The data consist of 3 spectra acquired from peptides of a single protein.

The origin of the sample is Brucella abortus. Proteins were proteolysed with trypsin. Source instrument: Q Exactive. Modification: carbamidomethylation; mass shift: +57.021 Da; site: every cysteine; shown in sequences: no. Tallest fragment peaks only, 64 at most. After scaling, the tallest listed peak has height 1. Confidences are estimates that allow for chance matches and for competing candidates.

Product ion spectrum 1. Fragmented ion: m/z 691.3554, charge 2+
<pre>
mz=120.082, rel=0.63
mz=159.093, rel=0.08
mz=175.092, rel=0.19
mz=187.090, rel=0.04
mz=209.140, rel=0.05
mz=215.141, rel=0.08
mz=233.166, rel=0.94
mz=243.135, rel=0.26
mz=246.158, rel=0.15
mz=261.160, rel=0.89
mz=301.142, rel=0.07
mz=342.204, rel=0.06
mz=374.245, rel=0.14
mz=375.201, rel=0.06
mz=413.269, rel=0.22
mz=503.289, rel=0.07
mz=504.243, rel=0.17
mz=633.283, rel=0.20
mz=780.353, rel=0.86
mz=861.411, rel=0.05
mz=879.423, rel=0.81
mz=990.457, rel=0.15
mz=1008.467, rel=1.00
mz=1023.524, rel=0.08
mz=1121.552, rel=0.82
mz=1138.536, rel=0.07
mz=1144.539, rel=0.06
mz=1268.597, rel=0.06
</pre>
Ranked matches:
- LFIEVFEEEAR (99%)
Identified fragments:
mz,ion
1008.467,y8
233.166,a2
261.160,b2
780.353,y6
1121.552,y9
879.423,y7
120.082,imm F
243.135,int. IE
633.283,y5
504.243,y4
990.457,y8-H2O
246.158,y2
374.245,b3
215.141,int. IE-CO
503.289,b4
375.201,y3
342.204,int. IEV
861.411,y7-H2O

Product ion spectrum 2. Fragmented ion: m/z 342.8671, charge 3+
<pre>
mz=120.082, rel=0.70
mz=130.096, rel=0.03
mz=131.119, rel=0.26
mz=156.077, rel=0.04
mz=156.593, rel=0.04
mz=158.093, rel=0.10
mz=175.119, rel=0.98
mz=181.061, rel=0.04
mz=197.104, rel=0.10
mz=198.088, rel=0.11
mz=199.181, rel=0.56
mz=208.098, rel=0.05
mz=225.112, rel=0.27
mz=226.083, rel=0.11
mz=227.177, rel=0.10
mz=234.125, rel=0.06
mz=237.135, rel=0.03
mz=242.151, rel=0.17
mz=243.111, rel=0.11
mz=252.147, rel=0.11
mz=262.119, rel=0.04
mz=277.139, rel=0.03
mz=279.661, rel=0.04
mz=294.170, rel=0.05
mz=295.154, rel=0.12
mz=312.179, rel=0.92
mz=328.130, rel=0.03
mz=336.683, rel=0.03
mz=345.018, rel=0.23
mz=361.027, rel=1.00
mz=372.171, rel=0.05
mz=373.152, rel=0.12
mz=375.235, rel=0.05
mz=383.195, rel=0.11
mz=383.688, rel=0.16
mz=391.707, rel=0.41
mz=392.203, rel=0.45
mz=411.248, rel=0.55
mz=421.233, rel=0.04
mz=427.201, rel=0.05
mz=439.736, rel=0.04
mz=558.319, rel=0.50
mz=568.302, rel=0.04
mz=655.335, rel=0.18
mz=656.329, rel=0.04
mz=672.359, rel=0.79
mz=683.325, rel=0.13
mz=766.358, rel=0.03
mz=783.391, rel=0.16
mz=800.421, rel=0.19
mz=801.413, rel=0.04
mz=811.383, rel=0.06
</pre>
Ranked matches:
- LLQNFVHR (99%)
Identified fragments:
mz,ion
175.119,y1
312.179,y2
672.359,y5
120.082,imm F
199.181,a2
411.248,y3
558.319,y4
392.203,y6-NH3^2+
800.421,y6
655.335,y5-NH3
242.151,int. LQ
783.391,y6-NH3
295.154,y2-NH3
243.111,int. QN
158.093,y1-NH3
227.177,b2
234.125,int. NF-CO
294.170,y2-H2O
279.661,y4^2+
156.593,y2^2+
262.119,int. NF
237.135,int. VH
336.683,y5^2+

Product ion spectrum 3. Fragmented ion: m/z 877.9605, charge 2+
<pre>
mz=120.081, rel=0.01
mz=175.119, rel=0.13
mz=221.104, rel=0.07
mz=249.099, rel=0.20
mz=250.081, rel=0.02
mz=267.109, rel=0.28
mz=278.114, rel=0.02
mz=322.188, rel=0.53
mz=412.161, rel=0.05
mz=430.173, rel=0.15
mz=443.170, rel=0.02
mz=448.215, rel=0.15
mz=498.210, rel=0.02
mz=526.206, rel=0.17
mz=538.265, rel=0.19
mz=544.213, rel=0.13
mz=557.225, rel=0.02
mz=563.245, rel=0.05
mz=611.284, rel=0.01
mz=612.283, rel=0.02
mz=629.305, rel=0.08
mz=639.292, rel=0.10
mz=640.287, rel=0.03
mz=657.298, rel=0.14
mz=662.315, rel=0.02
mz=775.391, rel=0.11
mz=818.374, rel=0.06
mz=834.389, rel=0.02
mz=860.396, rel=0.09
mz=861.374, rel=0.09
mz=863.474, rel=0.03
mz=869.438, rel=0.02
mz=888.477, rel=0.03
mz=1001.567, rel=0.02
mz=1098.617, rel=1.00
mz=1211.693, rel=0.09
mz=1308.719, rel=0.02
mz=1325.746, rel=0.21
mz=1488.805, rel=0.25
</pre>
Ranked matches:
- EHYNLPLILVDASDR (99%)
Identified fragments:
mz,ion
1098.617,y10
267.109,b2
1488.805,y13
1325.746,y12
249.099,b2-H2O
526.206,b4-H2O
448.215,y4
430.173,b3
657.298,b5
175.119,y1
544.213,b4
775.391,y7
639.292,b5-H2O
1211.693,y11
629.305,a5
412.161,b3-H2O
563.245,y5
888.477,y8
1001.567,y9
1308.719,y12-NH3
869.438,prec-NH3^2+
662.315,y6
278.114,int. YN

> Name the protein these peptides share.
GMP synthase [glutamine-hydrolyzing] (guaA, Q577H0).

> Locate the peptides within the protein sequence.
LLQNFVHR (188-195), EHYNLPLILVDASDR (274-288), LFIEVFEEEAR (309-319).

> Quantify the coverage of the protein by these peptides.
Sequence coverage is 7% (34 of 520 residues).